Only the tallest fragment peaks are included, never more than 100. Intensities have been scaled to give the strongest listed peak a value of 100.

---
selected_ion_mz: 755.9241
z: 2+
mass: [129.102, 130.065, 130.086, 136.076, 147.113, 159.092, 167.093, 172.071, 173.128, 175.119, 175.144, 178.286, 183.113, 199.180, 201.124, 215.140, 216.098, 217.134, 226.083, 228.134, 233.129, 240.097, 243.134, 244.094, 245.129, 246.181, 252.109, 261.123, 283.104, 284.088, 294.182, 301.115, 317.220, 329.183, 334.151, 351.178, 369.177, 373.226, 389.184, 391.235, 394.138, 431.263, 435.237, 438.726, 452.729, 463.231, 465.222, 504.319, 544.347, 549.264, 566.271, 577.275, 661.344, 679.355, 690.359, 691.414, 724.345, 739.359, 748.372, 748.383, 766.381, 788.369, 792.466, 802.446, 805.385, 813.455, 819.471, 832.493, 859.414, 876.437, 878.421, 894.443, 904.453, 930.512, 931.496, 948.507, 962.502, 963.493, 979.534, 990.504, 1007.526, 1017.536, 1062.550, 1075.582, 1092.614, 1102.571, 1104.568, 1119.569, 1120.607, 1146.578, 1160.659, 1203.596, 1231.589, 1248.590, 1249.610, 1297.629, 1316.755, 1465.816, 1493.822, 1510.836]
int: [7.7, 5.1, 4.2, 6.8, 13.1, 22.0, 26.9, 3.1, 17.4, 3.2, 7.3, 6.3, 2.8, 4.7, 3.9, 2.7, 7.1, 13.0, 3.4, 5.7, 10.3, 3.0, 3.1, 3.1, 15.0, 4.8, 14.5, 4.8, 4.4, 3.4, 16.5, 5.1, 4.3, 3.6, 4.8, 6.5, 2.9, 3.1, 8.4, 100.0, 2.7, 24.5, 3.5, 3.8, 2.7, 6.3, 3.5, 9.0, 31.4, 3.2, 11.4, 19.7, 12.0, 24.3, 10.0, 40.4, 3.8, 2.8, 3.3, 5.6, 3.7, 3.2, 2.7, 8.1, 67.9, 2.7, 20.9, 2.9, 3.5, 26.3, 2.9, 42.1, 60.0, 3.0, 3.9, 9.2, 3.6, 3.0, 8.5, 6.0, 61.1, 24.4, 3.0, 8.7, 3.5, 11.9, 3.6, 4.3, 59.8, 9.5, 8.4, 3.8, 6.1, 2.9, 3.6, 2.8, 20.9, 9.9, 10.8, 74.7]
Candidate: H(+57.02)GVNTISQIIPFK
Certainty: tentative, 45%
Other possibilities: (+57.02)-HGVNTISQIIPFK (tentative, 45%)
Taxon: Mus musculus; Observed mass: 1509.834 Da
Assignments, taking the likeliest candidate:
y3	391.235
p	1510.836
b9	1007.526
b10	1120.607
b8	894.443
a1	167.093
b8-18	876.437
b6	679.355
y12	1316.755
y2	294.182
b2	252.109
y1	147.113
b6-18	661.344
b5	566.271
y4	504.319
a9	979.534
y10	1160.659
y1-18	129.102
b3	351.178
b9-17	990.504
y1-17	130.086
b8-18^2+	438.726
b7	766.381
int(NTI)	329.183
a10	1092.614
b4	465.222
b7-18	748.372
y3-18	373.226
y7	832.493

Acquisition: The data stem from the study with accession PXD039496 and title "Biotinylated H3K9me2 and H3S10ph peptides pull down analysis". The sample was sourced from Mus musculus. Experimental condition: strain: EGFP-SSC cell line; material: spermatogonial stem cell lysate; treatment: H3S10ph peptide bait; time: 48 h differentiation co-culture; extract: biotin-streptavidin peptide pull-down, on-bead digest. Proteolysis was carried out with trypsin. MS used: Orbitrap Fusion Lumos. The software merged each recognised isotope cluster into one peak at charge 1.